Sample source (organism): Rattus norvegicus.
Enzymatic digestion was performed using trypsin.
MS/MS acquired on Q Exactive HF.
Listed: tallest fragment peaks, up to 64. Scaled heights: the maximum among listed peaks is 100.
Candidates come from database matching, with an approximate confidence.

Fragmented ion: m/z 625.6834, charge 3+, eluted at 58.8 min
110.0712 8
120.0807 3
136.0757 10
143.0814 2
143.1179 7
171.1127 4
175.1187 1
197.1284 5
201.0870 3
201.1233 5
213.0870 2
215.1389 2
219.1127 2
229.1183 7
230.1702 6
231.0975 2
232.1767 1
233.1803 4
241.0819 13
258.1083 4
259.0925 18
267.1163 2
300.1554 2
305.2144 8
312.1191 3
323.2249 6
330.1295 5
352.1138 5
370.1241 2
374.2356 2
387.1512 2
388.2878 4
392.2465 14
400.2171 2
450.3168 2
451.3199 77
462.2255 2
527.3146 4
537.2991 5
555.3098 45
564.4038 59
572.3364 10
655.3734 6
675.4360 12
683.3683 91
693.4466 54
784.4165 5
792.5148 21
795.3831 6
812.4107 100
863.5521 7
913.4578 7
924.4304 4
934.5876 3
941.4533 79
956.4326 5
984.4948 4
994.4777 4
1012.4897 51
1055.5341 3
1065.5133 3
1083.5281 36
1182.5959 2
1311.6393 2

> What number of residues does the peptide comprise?
Peptide length = 11 residues.

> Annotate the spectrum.
451.3199 y1 +K[TMTpro], 564.4038 y2 +L, 693.4466 y3 +E, 792.5148 y4 +V, 863.5521 y5 +A, 934.5876 y6 +A, 392.2465 b1 +[TMTpro]-S, 555.3098 b2 +Y, 683.3683 b3 +Q, 812.4107 b4 +E, 941.4533 b5 +E, 1012.4897 b6 +A, 1083.5281 b7 +A, 1182.5959 b8 +V, 1311.6393 b9 +E, 675.4360 y3-H2O, 537.2991 b2-H2O, 795.3831 b4-NH3, 924.4304 b5-NH3, 994.4777 b6-H2O, 1065.5133 b7-H2O, 527.3146 a2, 655.3734 a3, 784.4165 a4, 913.4578 a5, 984.4948 a6, 1055.5341 a7, 143.0814 AA internal, 143.1179 AV-CO internal, 171.1127 AV internal, 201.0870 EA internal, 201.1233 VE-CO internal, 229.1183 VE internal, 231.0975 EE-CO internal, 241.0819 EE-H2O internal, 258.1083 QE internal, 259.0925 EE internal, 300.1554 AVE internal, 312.1191 EEA-H2O internal, 330.1295 EEA internal, 387.1512 QEE internal, 136.0757 immonium Y, 305.2144 intact tag

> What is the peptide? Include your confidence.
[TMTpro]-SYQEEAAVELK[TMTpro] - 99%